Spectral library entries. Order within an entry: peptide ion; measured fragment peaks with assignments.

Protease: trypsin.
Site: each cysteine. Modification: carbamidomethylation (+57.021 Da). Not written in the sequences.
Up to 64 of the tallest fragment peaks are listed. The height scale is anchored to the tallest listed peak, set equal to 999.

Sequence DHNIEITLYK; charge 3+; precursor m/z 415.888
87.056 61 (immonium N)
87.101 80
88.040 31 (a1)
89.060 32
102.056 600 (immonium E)
110.072 73 (immonium H)
117.091 105
120.081 392
129.066 32
129.103 542 (y1-H2O)
130.050 224
130.086 448 (y1-NH3)
133.086 65
136.076 329 (immonium Y)
147.113 717 (y1)
173.129 68
177.102 163
187.144 434 (IT-CO internal)
197.129 175 (IT-H2O internal)
201.123 30
215.140 265 (IT internal)
216.098 119
218.103 25
225.099 61 (a2)
226.083 40
226.617 71
235.083 30 (b2-H2O)
236.066 35
243.133 63 (IE internal)
244.093 122
244.166 66
246.182 121
249.160 113
252.110 71 (HN internal)
253.093 834 (b2)
267.116 512
292.166 107 (y2-H2O)
310.177 784 (y2)
310.212 131
338.671 27
344.124 57
349.126 154 (b3-H2O)
357.176 36 (NIE internal)
359.265 88
365.194 28 (HNI internal)
367.136 999 (b3)
384.165 30
393.188 74
399.261 70
423.260 322 (y3)
441.182 30
452.226 199 (a4)
470.296 77
480.221 665 (b4)
488.308 160
522.232 32
524.309 613 (y4)
591.252 29 (b5-H2O)
592.244 32
609.264 529 (b5)
619.384 26 (y5-H2O)
637.394 270 (y5)
748.425 76 (y6-H2O)
799.437 103
Certainty: high, 99%

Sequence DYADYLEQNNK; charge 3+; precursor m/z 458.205
99.092 66
101.072 51 (immonium Q)
102.055 234 (immonium E)
110.072 637
119.049 85
120.081 238
129.066 80
129.102 411 (y1-H2O)
130.050 59
130.087 338 (y1-NH3)
136.076 999 (immonium Y)
141.066 130
147.113 328 (y1)
159.077 124 (AD-CO internal)
159.113 150
169.061 42
173.129 76
183.149 245
187.072 96 (AD internal)
187.144 149
201.124 45
207.113 129
209.092 55
211.144 80
215.139 63
226.119 59
233.092 44
240.098 60
249.160 54
251.103 680 (a2)
251.150 57
254.150 62
257.139 53
260.197 108
261.156 65 (y2)
279.097 204 (b2)
285.136 66
304.130 48
350.134 178 (b3)
357.250 274
369.144 48
373.165 42
375.200 96 (y3)
377.159 61
380.192 41
397.142 47
465.162 192 (b4)
471.754 41
472.278 74
474.249 47
485.244 63 (y4-H2O)
486.233 158 (y4-NH3)
503.257 88 (y4)
510.251 43
520.311 43
521.316 45
583.210 44
597.263 63
614.290 133 (y5-H2O)
615.283 72
628.222 60 (b5)
632.301 268 (y5)
745.379 55 (y6)
805.439 51
Certainty: high, 99%